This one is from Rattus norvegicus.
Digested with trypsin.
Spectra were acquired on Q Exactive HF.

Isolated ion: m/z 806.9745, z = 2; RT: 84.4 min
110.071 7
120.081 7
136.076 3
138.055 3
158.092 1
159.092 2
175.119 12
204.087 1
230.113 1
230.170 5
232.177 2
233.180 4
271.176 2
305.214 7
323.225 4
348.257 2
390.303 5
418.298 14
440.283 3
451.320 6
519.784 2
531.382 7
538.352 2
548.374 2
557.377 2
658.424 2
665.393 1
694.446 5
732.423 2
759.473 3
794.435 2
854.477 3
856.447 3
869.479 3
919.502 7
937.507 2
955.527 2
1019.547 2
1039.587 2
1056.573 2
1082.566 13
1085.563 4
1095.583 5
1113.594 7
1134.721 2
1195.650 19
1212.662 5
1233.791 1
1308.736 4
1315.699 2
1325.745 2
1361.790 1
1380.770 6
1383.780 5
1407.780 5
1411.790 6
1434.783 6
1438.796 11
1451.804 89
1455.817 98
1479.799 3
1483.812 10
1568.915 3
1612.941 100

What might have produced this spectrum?
(tmtpro)-LLYC(cam)TTGVLLR
Confidence: 99%
Other candidates: n/a

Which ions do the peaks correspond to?
immonium Y 136.08; y1-NH3 158.09; y1 175.12; y2-NH3 271.18; tag ion 305.21; a1 390.30; b1 418.30; b2 531.38; y5 557.38; y6 658.42; b3 694.45; y7 759.47; b4 854.48; y8 919.50; b5-H2O 937.51; b5 955.53; b6 1056.57; y9 1082.57; b7-H2O 1095.58; b7 1113.59; y10 1195.65; b8 1212.66; b9 1325.75; prec 1612.94

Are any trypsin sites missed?
There are none.

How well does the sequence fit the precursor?
The calculated value is m/z 806.9744, and the resulting error is +0.1 ppm.

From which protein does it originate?
RNA helicase (Dhx57, A0A0G2JZH9), residues 740 to 750 (other genes whose proteins hold it: 1).

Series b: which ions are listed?
b1, b2, b3, b4, b5, b6, b7, b8 and b9.